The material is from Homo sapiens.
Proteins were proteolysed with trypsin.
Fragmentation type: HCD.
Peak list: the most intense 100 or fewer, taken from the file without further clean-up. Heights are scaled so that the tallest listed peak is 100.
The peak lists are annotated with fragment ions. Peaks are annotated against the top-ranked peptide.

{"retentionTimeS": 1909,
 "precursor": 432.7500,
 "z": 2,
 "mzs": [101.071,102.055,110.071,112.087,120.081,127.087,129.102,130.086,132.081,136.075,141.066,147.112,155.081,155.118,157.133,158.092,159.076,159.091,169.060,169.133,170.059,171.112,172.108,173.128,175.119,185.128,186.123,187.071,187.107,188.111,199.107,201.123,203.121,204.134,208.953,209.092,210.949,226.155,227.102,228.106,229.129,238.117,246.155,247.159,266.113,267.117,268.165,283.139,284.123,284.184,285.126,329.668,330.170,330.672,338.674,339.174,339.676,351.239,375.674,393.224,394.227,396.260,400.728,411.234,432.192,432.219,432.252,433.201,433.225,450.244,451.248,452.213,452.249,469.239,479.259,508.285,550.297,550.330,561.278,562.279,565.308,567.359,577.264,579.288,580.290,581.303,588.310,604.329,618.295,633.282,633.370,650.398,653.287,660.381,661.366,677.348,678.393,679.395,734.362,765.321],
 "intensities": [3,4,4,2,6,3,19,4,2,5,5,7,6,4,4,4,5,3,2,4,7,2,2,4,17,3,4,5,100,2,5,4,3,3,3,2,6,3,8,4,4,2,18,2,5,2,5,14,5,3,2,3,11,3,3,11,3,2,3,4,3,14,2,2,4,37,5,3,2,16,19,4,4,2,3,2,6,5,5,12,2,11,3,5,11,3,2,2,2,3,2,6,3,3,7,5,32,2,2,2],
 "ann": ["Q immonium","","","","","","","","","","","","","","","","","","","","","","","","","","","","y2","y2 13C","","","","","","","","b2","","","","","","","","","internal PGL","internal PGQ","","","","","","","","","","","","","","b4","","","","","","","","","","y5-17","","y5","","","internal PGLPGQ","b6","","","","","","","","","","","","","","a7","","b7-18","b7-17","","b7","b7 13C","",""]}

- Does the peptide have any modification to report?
  No modification to report.

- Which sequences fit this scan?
  KPGLPGQPA
P(correct): 0.90

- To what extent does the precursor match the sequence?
  theoretical_mz=432.7505; error=-1.2 ppm.

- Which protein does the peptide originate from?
  Serine--tRNA ligase, mitochondrial (SARS2, Q9NP81), residues 508 to 516.

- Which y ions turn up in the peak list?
  y2 and y5.